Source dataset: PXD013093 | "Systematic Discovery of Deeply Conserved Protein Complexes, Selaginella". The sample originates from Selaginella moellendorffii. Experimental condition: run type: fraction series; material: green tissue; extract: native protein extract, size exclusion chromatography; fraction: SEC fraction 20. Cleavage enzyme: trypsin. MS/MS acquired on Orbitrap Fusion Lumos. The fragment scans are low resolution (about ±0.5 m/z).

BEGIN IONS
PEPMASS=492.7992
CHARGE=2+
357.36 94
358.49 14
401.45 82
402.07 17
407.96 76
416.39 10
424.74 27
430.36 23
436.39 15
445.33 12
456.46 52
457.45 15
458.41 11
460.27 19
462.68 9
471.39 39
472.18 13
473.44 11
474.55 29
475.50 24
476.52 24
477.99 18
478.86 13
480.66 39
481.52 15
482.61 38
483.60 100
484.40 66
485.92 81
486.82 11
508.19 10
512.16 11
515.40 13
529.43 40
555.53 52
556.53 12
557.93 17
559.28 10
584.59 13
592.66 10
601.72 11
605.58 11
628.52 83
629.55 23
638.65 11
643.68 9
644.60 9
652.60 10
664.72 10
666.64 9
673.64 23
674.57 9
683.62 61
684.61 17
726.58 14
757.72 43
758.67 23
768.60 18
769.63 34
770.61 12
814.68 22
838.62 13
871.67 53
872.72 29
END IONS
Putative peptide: IGMQVVPLK
Match confidence: 0.80
Could also be: LGMQVVPLK 0.20
Mass alone cannot separate the I and L versions.
Precursor neutral mass: 983.584 Da
Explained peaks (first sequence): y3 (357.36), y3 isotope (358.49), y7^2+ (407.96), b4 (430.36), y4 (456.46), y4 isotope (457.45), b5 (529.43), y5 (555.53), y5 isotope (556.53), b6 (628.52), b6 isotope (629.55), y6 (683.62), y6 isotope (684.61), y7 (814.68), b8 (838.62), y8 (871.67), y8 isotope (872.72)